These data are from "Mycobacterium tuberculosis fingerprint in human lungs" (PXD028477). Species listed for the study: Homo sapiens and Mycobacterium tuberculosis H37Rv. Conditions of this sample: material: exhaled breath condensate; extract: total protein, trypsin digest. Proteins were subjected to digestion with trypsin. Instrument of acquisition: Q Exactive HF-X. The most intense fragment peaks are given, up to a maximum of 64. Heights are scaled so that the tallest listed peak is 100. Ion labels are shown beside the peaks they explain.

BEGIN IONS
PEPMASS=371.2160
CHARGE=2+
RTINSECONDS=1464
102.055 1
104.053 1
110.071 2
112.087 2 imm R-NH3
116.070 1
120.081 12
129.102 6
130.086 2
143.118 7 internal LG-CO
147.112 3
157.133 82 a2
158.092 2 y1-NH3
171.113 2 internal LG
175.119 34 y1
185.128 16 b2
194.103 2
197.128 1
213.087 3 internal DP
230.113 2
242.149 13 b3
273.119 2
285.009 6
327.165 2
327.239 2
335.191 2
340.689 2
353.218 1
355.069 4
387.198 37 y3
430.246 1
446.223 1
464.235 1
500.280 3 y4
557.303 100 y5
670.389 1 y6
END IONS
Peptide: ALGLDPR
Assignment confidence: more likely than not, 70%
Other candidates: ALGLPDR - less likely, 25%
The peaks leave doubt about the order of one residue pair.
Measured neutral mass: 740.417 Da